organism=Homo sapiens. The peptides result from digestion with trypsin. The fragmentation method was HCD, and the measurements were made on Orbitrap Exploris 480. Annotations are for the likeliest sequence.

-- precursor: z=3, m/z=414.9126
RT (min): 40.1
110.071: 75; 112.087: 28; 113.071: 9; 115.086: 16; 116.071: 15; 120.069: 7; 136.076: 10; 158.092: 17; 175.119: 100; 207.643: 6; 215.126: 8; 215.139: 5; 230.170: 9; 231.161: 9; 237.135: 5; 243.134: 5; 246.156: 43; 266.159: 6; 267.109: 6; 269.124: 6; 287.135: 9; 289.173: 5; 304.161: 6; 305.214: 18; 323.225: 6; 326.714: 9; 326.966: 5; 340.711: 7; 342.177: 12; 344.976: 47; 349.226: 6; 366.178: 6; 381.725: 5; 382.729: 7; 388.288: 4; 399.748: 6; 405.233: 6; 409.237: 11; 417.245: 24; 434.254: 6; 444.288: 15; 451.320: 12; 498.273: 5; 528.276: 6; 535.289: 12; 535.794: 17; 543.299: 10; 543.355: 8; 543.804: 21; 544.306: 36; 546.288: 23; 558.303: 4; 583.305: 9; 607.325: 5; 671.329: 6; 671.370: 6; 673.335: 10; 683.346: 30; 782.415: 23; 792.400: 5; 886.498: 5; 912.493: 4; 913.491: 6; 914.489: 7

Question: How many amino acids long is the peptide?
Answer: 7 residues long.

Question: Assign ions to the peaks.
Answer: imm(H) at 110.071, imm(R-NH3) at 112.087, y1-NH3 at 158.092, y1 at 175.119, int. EL-CO at 215.139, b1++ at 231.161, int. VH at 237.135, int. EL at 243.134, int. HE at 267.109, y2-NH3 at 287.135, y2 at 304.161, tag ion at 305.214, b3-NH3++ at 340.711, y5++ at 342.177, b3++ at 349.226, int. VHE at 366.178, b4-NH3++ at 405.233, precursor-NH3+++ at 409.237, y3 at 417.245, y4-H2O at 528.276, b2-NH3 at 543.355, y4 at 546.288, y5 at 683.346, y6 at 782.415

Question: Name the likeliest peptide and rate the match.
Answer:
#1 [TMTpro]-RVHELER 0.99

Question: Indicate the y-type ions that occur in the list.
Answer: y1, y2, y3, y4, y5 and y6.

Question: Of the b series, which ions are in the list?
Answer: b1 and b3.

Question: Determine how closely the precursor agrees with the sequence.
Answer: The calculated m/z equals 414.9128; accordingly, the error equals -0.4 ppm.